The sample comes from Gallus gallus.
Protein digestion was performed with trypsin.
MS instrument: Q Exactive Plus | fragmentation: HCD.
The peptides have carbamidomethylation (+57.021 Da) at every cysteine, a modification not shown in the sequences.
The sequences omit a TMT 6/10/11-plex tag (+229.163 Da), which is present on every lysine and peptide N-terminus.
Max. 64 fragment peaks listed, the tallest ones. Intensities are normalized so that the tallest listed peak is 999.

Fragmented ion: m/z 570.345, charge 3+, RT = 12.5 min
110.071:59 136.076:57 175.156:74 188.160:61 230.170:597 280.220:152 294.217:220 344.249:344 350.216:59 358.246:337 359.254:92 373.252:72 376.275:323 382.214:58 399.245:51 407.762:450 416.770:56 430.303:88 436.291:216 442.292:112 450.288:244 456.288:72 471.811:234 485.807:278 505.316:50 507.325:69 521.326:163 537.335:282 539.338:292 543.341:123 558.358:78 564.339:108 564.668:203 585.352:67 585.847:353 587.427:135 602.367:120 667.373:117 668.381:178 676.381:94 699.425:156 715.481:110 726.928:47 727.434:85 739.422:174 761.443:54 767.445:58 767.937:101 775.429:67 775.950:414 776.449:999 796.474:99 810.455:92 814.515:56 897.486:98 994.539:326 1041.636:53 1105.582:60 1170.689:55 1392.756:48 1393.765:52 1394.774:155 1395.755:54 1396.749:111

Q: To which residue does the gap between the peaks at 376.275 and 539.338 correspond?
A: The observed gap, 163.063, agrees with the residue mass of tyrosine (Y), 163.063.

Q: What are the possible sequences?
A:
1. KQPSAAEYK | confident

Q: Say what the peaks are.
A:
* 376.275 = y1
* 539.338 = y2
* 668.381 = y3
* 739.422 = y4
* 810.455 = y5
* 897.486 = y6
* 994.539 = y7
* 587.427 = b1
* 294.217 = b1++
* 715.481 = b2
* 358.246 = b2++
* 450.288 = b4++
* 485.807 = b5++
* 1041.636 = b6
* 521.326 = b6++
* 1170.689 = b7
* 585.847 = b7++
* 667.373 = b8++
* 564.339 = parent-H2O+++
* 564.668 = parent-NH3+++
* 136.076 = imm Y
* 230.170 = whole tag

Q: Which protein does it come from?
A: Calnexin (CANX, A0A8V0YS98), residues 508 to 516; it is shared, with other genes numbering 1.

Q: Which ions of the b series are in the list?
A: b1, b2, b4, b5, b6, b7 and b8.

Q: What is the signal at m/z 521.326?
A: The peak at m/z 521.326 is assigned to b6++, which represents the first 6 residues (KQPSAA), charge 2+.